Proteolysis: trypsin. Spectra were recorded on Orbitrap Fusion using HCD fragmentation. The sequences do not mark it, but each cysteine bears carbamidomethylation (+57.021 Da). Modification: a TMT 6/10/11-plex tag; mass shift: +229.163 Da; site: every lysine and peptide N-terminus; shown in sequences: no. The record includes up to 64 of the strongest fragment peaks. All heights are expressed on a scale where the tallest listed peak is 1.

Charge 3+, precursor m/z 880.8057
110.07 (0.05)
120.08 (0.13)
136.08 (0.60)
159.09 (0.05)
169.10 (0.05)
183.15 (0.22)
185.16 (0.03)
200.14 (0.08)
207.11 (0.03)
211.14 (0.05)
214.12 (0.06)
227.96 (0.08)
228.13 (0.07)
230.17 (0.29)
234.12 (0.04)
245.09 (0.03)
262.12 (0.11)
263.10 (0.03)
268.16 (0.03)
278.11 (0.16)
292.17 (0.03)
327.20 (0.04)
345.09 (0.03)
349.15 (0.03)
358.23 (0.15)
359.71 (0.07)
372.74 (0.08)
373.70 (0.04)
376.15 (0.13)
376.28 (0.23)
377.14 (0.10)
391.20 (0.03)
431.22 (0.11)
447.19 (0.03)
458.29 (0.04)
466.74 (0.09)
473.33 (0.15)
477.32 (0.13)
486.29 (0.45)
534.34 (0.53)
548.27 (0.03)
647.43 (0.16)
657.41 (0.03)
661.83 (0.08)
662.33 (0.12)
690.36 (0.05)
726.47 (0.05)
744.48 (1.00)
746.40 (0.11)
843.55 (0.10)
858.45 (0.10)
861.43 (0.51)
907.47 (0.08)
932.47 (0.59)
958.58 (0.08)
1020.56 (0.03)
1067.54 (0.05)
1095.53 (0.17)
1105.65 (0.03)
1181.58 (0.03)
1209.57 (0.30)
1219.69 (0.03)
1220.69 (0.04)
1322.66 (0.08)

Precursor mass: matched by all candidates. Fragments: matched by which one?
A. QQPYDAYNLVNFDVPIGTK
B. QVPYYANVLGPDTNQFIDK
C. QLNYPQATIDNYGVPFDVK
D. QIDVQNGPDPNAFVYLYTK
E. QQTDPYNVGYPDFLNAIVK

A

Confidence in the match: confident
Peak annotations:
| m/z | ion |
|---|---|
| 120.08 | immonium F |
| 136.08 | immonium Y |
| 183.15 | PI-CO internal |
| 200.14 | NL-CO internal |
| 211.14 | PI internal |
| 214.12 | VN internal |
| 228.13 | NL internal |
| 230.17 | whole tag |
| 234.12 | NF-CO internal |
| 262.12 | NF internal |
| 263.10 | FD internal |
| 268.16 | PIG internal |
| 278.11 | YN internal |
| 327.20 | NLV internal |
| 349.15 | AYN internal |
| 358.23 | b1 |
| 372.74 | y5^2+ |
| 376.15 | PYD internal |
| 376.28 | y1 |
| 377.14 | NFD internal |
| 391.20 | YNL internal |
| 447.19 | PYDA internal |
| 458.29 | a2 |
| 477.32 | y2 |
| 486.29 | b2 |
| 534.34 | y3 |
| 647.43 | y4 |
| 726.47 | y5-H2O |
| 744.48 | y5 |
| 746.40 | b4 |
| 843.55 | y6 |
| 861.43 | b5 |
| 932.47 | b6 |
| 958.58 | y7 |
| 1067.54 | a7 |
| 1095.53 | b7 |
| 1105.65 | y8 |
| 1181.58 | a8 |
| 1209.57 | b8 |
| 1219.69 | y9 |
| 1220.69 | y9 13C |
| 1322.66 | b9 |